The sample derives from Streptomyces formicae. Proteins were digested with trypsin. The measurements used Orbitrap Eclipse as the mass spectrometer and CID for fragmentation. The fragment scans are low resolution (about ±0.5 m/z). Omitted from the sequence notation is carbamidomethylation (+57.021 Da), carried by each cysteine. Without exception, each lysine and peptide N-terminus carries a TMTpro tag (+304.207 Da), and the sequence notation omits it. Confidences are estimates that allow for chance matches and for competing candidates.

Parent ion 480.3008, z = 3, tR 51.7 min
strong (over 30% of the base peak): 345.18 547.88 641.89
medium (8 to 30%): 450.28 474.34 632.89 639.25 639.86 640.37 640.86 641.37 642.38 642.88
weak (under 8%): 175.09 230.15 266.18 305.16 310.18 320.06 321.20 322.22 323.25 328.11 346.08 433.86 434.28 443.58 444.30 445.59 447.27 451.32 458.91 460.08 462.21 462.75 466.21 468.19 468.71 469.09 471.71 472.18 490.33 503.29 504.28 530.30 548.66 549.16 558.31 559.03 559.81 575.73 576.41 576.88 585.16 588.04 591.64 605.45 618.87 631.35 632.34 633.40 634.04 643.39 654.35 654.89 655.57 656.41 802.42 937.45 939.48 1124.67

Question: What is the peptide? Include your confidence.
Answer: EKLDGLR (high)

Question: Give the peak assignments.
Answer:
y1 +R 175.09
y3 +GL 345.18
y4 +D 460.08
y6^2+ +KL 503.29
b1 +E 434.28
b2^2+ +K 433.86
b3^2+ +L 490.33
b4^2+ +D 547.88
b5^2+ +G 576.41
b6^2+ +L 632.89
prec-H2O^3+ 474.34

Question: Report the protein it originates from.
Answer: ESAT-6-like protein (KY5_4649, A0A291QDU2), residues 28 to 34.

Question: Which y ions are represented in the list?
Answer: y1, y3, y4 and y6.

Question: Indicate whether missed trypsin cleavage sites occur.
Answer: Missed cleavage count: 1; located after K2.

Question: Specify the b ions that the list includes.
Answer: b1, b2, b3, b4, b5 and b6.